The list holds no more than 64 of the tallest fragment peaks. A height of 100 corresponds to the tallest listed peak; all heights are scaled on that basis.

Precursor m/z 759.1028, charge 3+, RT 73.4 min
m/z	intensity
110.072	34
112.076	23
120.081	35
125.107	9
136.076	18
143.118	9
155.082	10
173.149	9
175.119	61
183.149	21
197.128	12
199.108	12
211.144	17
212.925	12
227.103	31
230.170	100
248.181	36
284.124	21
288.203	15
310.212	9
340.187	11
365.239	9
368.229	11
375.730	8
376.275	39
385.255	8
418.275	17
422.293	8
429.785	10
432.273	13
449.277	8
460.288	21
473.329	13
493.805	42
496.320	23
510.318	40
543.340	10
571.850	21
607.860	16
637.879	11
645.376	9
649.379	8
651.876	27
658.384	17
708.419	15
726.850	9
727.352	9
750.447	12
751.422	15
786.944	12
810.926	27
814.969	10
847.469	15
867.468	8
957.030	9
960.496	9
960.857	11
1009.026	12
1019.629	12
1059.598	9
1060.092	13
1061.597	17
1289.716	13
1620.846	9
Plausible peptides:
* (tmt)-NK(tmt)GIDVETIAEVYPIR (99%)
Mass error: -5.4 ppm | Source protein: Phosphorylase b kinase regulatory subunit (PHKA1, A0A3Q2IC82) | Taxon: Equus caballus | Observed mass: 2274.287 Da | Order not fixed by the main ion series: N1-D5, V12-Y13
Matched peaks:
175.12 → y1 +R
288.20 → y2 +I
385.26 → y3 +P
847.47 → y7
1061.60 → y9 +TI
1289.72 → y11 +VE
493.81 → b5 2+
543.34 → b6 2+ +V
607.86 → b7 2+ +E
658.38 → b8 2+ +T
750.45 → b10 2+ +IA
814.97 → b11 2+ +E
368.23 → y3-NH3
649.38 → b8-H2O 2+
136.08 → Y immonium
230.17 → whole tag

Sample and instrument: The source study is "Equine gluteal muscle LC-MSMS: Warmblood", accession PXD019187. The sample originates from Equus caballus. Conditions of this sample: strain: Warmblood; material: gluteus medius muscle; mixed groups: myofibrillar myopathy and control horses in one TMT10 set; extract: RIPA buffer protein extract, tryptic peptides. The enzyme used for digestion was trypsin. Spectrometer: Q Exactive HF.